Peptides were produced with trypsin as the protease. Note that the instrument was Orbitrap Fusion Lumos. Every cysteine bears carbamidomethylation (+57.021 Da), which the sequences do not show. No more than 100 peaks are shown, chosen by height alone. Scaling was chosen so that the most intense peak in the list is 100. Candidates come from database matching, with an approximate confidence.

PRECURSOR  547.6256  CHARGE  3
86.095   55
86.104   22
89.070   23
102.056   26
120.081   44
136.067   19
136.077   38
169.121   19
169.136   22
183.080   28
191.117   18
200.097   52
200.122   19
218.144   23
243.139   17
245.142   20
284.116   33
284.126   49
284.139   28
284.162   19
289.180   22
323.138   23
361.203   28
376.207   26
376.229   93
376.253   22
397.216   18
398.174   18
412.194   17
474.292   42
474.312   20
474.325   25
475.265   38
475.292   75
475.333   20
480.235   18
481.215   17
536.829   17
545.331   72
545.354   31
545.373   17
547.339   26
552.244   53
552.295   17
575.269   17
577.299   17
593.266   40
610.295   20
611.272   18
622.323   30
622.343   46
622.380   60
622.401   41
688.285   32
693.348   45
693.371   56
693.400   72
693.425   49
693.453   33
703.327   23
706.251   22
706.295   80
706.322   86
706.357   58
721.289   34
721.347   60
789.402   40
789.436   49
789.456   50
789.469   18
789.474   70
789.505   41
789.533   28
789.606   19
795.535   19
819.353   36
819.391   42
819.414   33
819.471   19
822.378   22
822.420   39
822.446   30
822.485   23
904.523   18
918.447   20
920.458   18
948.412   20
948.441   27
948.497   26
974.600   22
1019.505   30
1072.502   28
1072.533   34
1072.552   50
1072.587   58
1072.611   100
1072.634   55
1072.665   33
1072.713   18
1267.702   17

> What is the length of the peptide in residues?
The peptide is 17 residues long.

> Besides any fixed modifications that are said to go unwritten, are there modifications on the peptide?
Nope.

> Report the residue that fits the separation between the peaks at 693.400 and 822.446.
The residue mass of glutamate (E) is 129.043, which matches the gap of 129.046.

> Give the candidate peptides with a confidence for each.
DPQGPGPGLEAFVSAAK
Estimated probability: 0.99

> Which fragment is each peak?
{"376.229": "y4", "706.322": "b8", "475.292": "y5", "693.400": "y7", "706.357": "y15-NH3^2", "86.095": "imm. L/I", "552.244": "b6", "1072.552": "y11-NH3", "622.343": "y6", "120.081": "imm. F", "819.391": "b9", "688.285": "b8-H2O", "1019.505": "b11", "822.446": "y8", "948.441": "b10", "102.056": "imm. E", "323.138": "b3-H2O", "218.144": "y2", "289.180": "y3", "397.216": "PGLE internal", "398.174": "b4", "920.458": "a10"}

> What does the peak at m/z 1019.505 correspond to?
The signal at m/z 1019.505 corresponds to b11, namely the first 11 residues (DPQGPGPGLEA), charge 1+.

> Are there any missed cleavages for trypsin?
No, none.

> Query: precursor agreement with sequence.
We calculate m/z 547.6141, so the error is +20.9 ppm.